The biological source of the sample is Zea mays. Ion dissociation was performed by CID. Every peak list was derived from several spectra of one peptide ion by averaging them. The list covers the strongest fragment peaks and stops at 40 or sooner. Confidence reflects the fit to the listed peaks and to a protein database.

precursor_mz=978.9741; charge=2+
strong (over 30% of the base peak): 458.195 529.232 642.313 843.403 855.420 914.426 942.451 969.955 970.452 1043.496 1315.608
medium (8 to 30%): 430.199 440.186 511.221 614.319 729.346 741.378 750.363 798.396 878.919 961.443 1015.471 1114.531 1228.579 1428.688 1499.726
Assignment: EAAWAISNATSGGSHEQIK
Confidence: very high
Bonds covered: 11 of 18 | Residues whose order the peaks leave open: E1-A2, A3-W4, S14-K19
What each peak is: precursor-NH3++ at 970.452; b(5) at 529.232; b(6) at 642.313; precursor-H2O++ at 969.955; y(13) at 1315.608; y(10) at 1043.496; y(9) at 942.451; y(8) at 855.420; b(4) at 458.195; b(9) at 914.426; y(11) at 1114.531; y(17)++ at 878.919; y(7) at 798.396; a(6) at 614.319; y(15)++ at 750.363; y(12) at 1228.579; b(7) at 729.346; b(5)-H2O at 511.221; y(14) at 1428.688; b(10) at 1015.471; a(4) at 430.199; b(4)-H2O at 440.186; y(6) at 741.378; y(15) at 1499.726